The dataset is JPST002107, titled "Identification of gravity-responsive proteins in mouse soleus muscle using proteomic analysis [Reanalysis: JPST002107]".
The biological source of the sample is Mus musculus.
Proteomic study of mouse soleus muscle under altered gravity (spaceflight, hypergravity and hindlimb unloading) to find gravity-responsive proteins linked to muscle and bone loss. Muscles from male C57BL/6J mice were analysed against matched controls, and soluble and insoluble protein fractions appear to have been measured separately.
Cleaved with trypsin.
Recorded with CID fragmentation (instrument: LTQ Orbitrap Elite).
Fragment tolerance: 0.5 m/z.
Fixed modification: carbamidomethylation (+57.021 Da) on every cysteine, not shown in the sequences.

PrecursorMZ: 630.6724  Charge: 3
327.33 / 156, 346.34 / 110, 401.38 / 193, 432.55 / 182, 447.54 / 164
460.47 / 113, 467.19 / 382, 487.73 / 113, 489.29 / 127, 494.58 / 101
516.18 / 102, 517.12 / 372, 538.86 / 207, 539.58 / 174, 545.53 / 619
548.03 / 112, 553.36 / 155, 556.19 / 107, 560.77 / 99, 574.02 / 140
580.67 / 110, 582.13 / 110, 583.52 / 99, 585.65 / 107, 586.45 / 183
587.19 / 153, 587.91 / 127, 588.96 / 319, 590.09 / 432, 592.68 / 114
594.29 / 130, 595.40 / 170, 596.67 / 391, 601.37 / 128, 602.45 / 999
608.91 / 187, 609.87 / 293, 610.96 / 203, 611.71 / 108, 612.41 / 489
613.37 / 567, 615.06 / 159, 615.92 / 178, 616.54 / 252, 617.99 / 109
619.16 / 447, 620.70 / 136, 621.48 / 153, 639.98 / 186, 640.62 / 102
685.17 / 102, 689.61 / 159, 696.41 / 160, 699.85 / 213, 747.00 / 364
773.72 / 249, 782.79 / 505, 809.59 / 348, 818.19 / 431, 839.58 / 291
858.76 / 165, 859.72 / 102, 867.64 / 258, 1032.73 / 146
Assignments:
590.09 → y4
538.86 → y8^2
596.67 → y9^2
639.98 → y10^2
696.41 → y11^2
747.00 → y12^2
782.79 → y13^2
818.19 → y14^2
867.64 → y15^2
327.33 → b3
612.41 → b6
594.29 → b6-H2O
Plausible peptides:
1. [+43.0058]-IVAATLSDPELFKEWK (0.85)
Modifications: carbamylation on the N-terminus; Formula: C88H136N20O26; Precursor error: +1.0 ppm; Backbone bonds with an ion: 9 of 15; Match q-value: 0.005; Protein match: Aspartate aminotransferase, cytoplasmic (Got1, P05201); Residues: 306-321; Neutral mass: 1888.995 Da; Order not shown by the fragments: P9-F12, K13-K16